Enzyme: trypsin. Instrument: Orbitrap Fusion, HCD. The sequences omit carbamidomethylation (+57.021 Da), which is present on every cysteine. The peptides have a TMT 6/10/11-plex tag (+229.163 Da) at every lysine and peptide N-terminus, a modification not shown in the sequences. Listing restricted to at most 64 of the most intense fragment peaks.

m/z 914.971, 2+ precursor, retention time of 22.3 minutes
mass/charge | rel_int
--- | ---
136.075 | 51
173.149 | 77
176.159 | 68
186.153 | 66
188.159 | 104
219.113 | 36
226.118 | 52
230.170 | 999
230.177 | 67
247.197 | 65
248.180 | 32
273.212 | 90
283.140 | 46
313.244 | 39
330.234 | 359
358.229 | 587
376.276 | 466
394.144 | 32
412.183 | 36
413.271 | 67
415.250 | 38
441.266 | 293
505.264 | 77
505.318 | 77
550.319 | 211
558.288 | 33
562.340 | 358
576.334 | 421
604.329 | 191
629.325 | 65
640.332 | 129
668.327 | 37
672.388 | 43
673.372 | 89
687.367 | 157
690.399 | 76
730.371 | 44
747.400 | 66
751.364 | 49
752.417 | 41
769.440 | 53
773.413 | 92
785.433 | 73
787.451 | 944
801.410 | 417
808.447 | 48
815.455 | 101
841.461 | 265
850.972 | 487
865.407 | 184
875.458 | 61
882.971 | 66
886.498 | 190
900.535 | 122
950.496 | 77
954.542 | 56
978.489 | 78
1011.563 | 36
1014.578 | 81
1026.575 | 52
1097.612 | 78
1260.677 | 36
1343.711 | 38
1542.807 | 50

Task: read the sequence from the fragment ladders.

Precursor m/z = 914.971, charge = 2+, neutral mass = 1827.927 Da.

The y series is read from the C-terminus and starts from water plus a proton (19.018):
y1 376.276: +357.258 = K(+229.16)
y2 505.318: +129.042 = E
y3 562.340: +57.022 = G
y4 690.399: +128.059 = Q
y5 787.451: +97.052 = P
y6 900.535: +113.084 = L/I
y7 1014.578: +114.043 = N
The gap from the last y ion to the whole peptide (MH+) is 814.36, which corresponds to a gap, not read here

Starting from a proton (1.007), the b series reads from the N-terminus:
b1 358.229: +357.222 = Q with the terminal +229.16
b2 505.264: +147.035 = M(+15.99)
b3 668.327: +163.063 = Y

The complement of y 1014.578 lies 147.04 from b 668.327: M(+15.99)

The peptide QM(ox)YM(ox)NLPQGEK is the match, with a theoretical mass of 1827.926 Da. The masses do not tell L from I, so that choice is not read from the ladders.

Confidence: very strong
Fragment assignments: 136.075: immonium Y | 230.170: tag ion | 283.140: PQG internal | 330.234: a1 | 358.229: b1 | 376.276: y1 | 412.183: PQGE internal | 441.266: b2-CH4SO | 505.264: b2 | 505.318: y2 | 562.340: y3 | 604.329: b3-CH4SO | 640.332: a3 | 668.327: b3 | 672.388: y4-H2O | 673.372: y4-NH3 | 690.399: y4 | 751.364: b4-CH4SO | 769.440: y5-H2O | 787.451: y5 | 865.407: b5-CH4SO | 882.971: parent-CH4SO++ | 900.535: y6 | 978.489: b6-CH4SO | 1014.578: y7 | 1097.612: y8-CH4SO | 1260.677: y9-CH4SO